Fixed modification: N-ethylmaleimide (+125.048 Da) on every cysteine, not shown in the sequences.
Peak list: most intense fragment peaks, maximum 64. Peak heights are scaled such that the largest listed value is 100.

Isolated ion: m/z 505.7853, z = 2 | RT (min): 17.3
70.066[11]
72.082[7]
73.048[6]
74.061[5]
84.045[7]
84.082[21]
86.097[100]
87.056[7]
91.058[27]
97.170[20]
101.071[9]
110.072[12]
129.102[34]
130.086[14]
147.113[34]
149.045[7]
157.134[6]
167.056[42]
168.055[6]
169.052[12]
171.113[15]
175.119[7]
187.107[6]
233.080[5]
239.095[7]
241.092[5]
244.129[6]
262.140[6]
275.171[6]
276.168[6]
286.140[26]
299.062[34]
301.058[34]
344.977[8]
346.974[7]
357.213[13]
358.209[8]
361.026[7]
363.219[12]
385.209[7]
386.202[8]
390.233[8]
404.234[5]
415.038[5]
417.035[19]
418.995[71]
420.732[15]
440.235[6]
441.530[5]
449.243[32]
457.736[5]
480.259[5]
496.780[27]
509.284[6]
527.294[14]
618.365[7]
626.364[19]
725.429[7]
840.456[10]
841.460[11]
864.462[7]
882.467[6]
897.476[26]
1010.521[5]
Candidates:
1. IGDVVHKDK (prob. 0.99)
Mods: none
Precursor mass error: +0.4 ppm
Precursor neutral mass: 1009.556 Da
Interpreted peaks: 72.082 = immonium V | 84.082 = immonium K-NH3 | 86.097 = immonium L/I | 110.072 = immonium H | 129.102 = y1-H2O | 130.086 = y1-NH3 | 147.113 = y1 | 171.113 = b2 | 244.129 = y2-H2O | 262.140 = y2 | 286.140 = b3 | 357.213 = a4 | 363.219 = y6 2+ | 385.209 = b4 | 390.233 = y3 | 420.732 = y7 2+ | 440.235 = y8-H2O 2+ | 449.243 = y8 2+ | 480.259 = int. VHKD | 496.780 = p-H2O 2+ | 509.284 = y4-H2O | 527.294 = y4 | 626.364 = y5 | 725.429 = y6 | 840.456 = y7 | 864.462 = b8 | 897.476 = y8

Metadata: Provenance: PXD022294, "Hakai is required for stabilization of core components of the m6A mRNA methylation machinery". Species: Drosophila melanogaster. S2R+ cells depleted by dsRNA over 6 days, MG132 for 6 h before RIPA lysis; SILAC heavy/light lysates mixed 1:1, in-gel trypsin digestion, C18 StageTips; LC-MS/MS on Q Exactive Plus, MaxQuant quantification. Sample details: strain: S2R+; material: cells; genotype: control knockdown (lacZ dsRNA). Protein cleavage by trypsin. Setup: Q Exactive Plus, HCD.